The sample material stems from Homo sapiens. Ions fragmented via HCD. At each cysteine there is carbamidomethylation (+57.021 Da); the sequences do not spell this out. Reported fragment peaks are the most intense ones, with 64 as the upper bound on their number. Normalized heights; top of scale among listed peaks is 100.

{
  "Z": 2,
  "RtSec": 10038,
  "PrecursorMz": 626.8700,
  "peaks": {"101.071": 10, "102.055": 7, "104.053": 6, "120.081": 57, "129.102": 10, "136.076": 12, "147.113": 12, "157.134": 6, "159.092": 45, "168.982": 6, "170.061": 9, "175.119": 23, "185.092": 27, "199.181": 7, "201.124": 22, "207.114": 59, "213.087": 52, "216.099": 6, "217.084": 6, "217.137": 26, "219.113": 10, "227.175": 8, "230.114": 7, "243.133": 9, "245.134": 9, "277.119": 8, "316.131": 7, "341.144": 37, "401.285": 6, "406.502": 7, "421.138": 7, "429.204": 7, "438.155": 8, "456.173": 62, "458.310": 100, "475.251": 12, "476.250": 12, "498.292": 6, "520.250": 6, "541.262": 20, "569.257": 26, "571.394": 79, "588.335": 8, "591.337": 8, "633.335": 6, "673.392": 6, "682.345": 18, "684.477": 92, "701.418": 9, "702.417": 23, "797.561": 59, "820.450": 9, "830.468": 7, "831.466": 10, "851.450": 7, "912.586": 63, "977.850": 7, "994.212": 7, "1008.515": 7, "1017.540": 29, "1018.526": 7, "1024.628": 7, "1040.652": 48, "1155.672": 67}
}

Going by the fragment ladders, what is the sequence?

Converting the precursor at m/z 626.8700 (2+) to neutral mass gives 1251.725 Da.

y ions read from the C-terminal end; the starting point is water plus a proton (19.018):
y1 175.119: +156.101 = R
y3 401.285: +226.166 = a mass that would fit L/I + L/I
y4 458.310: +57.025 = G
y5 571.394: +113.084 = L/I
y6 684.477: +113.083 = L/I
y7 797.561: +113.084 = L/I
y8 912.586: +115.025 = D
y9 1040.652: +128.066 = Q
y10 1155.672: +115.020 = D
How far from the last y ion to MH+? 97.06 = P

b series (read from the N-terminus; start 1.007, a proton):
b2 213.087: +212.080 = possibly D + P
b3 341.144: +128.057 = Q
b4 456.173: +115.029 = D
b5 569.257: +113.084 = L/I
b6 682.345: +113.088 = L/I

These singly charged ions give only part of the sequence: PDQDLLLG[gap 226.166]R. L stands for leucine or isoleucine, which have the same mass.

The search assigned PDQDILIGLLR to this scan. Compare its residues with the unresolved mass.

226.166 = LL (calculated 226.168)
Its calculated mass is 1251.719 Da, and the precursor gives 1251.725.

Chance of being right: 99%
Peak labels: {"101.071": "immonium Q", "175.119": "y1", "185.092": "a2", "199.181": "IL-CO internal", "213.087": "b2", "227.175": "IL internal", "341.144": "b3", "401.285": "y3", "456.173": "b4", "458.310": "y4", "541.262": "a5", "569.257": "b5", "571.394": "y5", "682.345": "b6", "684.477": "y6", "797.561": "y7", "912.586": "y8", "1040.652": "y9", "1155.672": "y10"}